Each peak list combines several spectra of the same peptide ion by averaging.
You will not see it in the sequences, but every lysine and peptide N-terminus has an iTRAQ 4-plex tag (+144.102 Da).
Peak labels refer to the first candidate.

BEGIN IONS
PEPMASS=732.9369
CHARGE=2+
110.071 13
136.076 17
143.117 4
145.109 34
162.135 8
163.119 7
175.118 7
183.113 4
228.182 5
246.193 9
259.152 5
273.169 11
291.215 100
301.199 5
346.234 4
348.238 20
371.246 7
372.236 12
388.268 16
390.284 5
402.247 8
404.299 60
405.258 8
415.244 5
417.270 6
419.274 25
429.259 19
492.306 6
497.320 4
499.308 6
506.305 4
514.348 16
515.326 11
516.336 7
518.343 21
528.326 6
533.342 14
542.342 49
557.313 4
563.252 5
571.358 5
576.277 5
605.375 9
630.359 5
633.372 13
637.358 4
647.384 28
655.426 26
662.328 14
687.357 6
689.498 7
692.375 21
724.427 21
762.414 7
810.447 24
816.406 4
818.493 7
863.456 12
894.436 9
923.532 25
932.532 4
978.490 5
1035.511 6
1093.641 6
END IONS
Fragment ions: 136.076 is Imm-Y, 145.109 is tag ion, 273.169 is b1, 291.215 is y1, 372.236 is b2, 404.299 is y2, 429.259 is b3, 514.348 is a4, 515.326 is y3-18, 516.336 is y3-18 isotope, 533.342 is y3, 542.342 is b4, 630.359 is y4-17, 647.384 is y4, 655.426 is b5, 724.427 is precursor-17(2+), 810.447 is y5, 818.493 is b6, 923.532 is y6, 932.532 is b7, 1093.641 is y8
Possible identities:
1. QVGILYNEIK (prob. 0.99)
Molecular formula: C62[13C]6H113N15[15N]2O18
Calculated mass: 1463.8591 Da
Share of listed intensity explained: 58%
Backbone bonds with an ion: 9 of 9
Residues the ladder does not order: none

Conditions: The material is from Plasmodium falciparum. MS/MS fragmentation: HCD.